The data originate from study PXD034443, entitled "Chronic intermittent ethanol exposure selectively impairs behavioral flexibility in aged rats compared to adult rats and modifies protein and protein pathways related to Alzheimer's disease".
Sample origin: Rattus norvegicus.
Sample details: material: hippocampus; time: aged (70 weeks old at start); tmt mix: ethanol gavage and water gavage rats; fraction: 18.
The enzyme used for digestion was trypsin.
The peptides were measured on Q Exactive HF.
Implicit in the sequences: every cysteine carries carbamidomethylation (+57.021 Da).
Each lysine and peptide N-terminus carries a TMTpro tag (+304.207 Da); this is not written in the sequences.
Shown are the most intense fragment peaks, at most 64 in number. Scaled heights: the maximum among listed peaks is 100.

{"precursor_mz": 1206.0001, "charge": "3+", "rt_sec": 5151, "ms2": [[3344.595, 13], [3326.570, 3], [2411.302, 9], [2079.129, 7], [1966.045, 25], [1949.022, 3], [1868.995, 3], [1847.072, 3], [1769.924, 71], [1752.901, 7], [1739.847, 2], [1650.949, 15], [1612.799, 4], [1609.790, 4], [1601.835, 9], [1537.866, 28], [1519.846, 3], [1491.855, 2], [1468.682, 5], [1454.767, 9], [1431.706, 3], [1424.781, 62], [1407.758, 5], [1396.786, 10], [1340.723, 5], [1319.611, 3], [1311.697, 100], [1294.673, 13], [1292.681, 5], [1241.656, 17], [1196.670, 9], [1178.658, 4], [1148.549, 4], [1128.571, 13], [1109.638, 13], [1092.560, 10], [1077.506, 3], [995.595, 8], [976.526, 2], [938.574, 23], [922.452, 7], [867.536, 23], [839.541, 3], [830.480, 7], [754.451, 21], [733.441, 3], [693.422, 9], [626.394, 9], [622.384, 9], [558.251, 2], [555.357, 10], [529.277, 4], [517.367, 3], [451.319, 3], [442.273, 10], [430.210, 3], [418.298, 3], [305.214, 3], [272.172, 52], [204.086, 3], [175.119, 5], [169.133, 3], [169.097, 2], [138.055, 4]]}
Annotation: 451.319 is y1; 622.384 is y3; 693.422 is y4; 830.480 is y5; 1128.571 is y9; 1241.656 is y10; 1340.723 is y11; 1454.767 is y12; 1601.835 is y13; 1769.924 is y15; 1868.995 is y16; 1966.045 is y17; 2079.129 is y18; 442.273 is b1; 555.357 is b2; 626.394 is b3; 754.451 is b4; 867.536 is b5; 938.574 is b6; 995.595 is b7; 1109.638 is b8; 1196.670 is b9; 1311.697 is b10; 1424.781 is b11; 1537.866 is b12; 1650.949 is b13; 1847.072 is b15; 1752.901 is y15-NH3; 1949.022 is y17-NH3; 1178.658 is b9-H2O; 1294.673 is b10-NH3; 1407.758 is b11-NH3; 1519.846 is b12-H2O; 839.541 is a5; 1396.786 is a11; 169.097 is int(PA); 430.210 is int(PAFN); 529.277 is int(PAFNV); 305.214 is intact tag
Best hit: HIAQLAGNSDLILPVPAFNVIN[-17.0265]GGSHAGNK
Confidence: more likely than not, 70%
Lower-ranked matches: something unlisted, less likely, 30%
Measured neutral mass: 3614.978 Da